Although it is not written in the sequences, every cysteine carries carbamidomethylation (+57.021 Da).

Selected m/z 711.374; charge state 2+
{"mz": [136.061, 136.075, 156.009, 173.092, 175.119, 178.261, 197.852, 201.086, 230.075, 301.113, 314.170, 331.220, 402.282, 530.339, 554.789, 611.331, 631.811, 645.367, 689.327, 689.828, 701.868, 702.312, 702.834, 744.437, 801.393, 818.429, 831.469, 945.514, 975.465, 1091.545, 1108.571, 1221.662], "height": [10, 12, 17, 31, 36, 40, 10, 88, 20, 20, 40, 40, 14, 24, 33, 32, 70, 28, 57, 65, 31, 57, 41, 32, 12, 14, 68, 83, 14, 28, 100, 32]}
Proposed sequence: AEIYNSVDQVKR
Match confidence: 99%
Modifications: none | Molecular formula: C61H100N18O21 | Calculated monoisotopic mass: 1420.7310 Da | Matched intensity: 57% | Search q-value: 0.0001 | Species: Mus musculus | Measured neutral mass: 1420.733 Da | Order not shown by the fragments: A1-E2, V10-K11
Peaks accounted for: {"136.075": "imm. Y", "173.092": "a(2)+", "175.119": "y(1)+", "201.086": "b(2)+", "314.170": "b(3)+", "402.282": "y(3)+", "530.339": "y(4)+", "554.789": "y(9)++", "611.331": "y(10)++", "645.367": "y(5)+", "744.437": "y(6)+", "831.469": "y(7)+", "945.514": "y(8)+", "1091.545": "y(9)-NH3+", "1108.571": "y(9)+", "1221.662": "y(10)+"}

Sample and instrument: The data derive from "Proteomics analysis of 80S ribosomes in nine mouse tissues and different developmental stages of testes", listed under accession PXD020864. Biological source: Mus musculus. The sample: material: liver; time: adult; extract: 80S ribosome (monosome) proteins. The digestion used trypsin. Measured on Orbitrap Fusion Lumos (HCD).